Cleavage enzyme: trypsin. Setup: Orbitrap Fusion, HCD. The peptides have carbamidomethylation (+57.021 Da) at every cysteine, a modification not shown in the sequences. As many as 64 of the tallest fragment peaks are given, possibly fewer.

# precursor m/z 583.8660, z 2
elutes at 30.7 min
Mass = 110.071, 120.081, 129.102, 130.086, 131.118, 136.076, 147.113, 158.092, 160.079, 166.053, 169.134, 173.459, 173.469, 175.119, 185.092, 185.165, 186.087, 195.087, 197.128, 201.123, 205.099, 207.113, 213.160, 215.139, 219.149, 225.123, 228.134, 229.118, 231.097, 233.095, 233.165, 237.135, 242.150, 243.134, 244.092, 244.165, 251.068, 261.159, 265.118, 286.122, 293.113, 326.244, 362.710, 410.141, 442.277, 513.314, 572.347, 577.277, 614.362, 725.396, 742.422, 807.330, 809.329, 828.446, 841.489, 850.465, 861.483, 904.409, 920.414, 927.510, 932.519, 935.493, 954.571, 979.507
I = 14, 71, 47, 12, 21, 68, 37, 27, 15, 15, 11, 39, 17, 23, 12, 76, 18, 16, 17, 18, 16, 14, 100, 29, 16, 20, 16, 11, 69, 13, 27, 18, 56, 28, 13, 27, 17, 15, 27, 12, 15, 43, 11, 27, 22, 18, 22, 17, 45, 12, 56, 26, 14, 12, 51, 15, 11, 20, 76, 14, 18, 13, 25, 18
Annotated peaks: y1+ 175.119, y4+ 442.277, y5+ 513.314, y6+ 614.362, y7+ 742.422, y8+ 841.489, y9+ 954.571, b2+ 213.160, b3+ 326.244, y1-NH3+ 158.092, y7-NH3+ 725.396, y7-H2O++ 362.710, a2+ 185.165
Top hit: IVIVQTAPAVR [almost certain, 99%]
Modified residues: none
Elemental formula: C53H95N15O14
Calculated monoisotopic mass: 1165.7183 Da
Mass error: -0.7 ppm
Explained intensity: 30%
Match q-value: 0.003
Neutral mass: 1165.717 Da